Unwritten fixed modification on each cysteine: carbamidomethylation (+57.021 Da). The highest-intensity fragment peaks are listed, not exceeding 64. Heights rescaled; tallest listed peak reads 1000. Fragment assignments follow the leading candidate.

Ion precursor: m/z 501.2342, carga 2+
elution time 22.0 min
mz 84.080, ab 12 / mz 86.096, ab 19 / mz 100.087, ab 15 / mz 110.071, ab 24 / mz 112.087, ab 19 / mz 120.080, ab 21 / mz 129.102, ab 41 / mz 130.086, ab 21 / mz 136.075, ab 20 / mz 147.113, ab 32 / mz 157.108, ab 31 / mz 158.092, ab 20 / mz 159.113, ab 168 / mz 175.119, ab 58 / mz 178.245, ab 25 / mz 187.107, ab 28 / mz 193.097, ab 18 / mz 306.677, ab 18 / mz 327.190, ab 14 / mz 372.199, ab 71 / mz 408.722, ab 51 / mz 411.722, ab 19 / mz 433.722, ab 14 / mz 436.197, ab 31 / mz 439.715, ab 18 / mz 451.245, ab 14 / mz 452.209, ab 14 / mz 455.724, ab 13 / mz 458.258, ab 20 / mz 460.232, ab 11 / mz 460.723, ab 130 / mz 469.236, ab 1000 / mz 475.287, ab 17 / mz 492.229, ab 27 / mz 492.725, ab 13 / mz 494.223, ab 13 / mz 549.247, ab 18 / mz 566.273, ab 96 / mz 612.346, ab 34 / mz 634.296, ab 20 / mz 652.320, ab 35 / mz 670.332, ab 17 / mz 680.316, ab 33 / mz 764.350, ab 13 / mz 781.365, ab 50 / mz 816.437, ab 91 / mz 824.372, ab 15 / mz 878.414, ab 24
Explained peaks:
  175.119 y1 +R
  436.197 y3 +NM[Oxidation]
  451.245 b3 +RFF
  566.273 b4 +D
  680.316 b5 +N
  157.108 y1-H2O
  158.092 y1-NH3
  372.199 y3-CH4SO
  634.296 y5-CH4SO
  781.365 y6-CH4SO
  549.247 b4-NH3
  652.320 a5
  469.236 parent-CH4SO(2+)
  492.229 parent-H2O(2+)
  492.725 parent-NH3(2+)
  112.087 imm(R-NH3)
  120.080 imm(F)
Rank 1: RFFDNM[Oxidation]R
Confidence in the match: 0.90
Not ruled out: none close
Modified residues: oxidation on M6
Molecular formula: C43H64N14O12S
Observed mass: 1000.454 Da
Order not fixed by the main ion series: R1-F3

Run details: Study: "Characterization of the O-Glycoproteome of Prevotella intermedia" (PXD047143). Origin (species): Prevotella intermedia ATCC 25611 = DSM 20706. The sample: strain: ATCC 25611. Peptides were generated by digestion with trypsin. What were the spectra measured on? Orbitrap Fusion Lumos.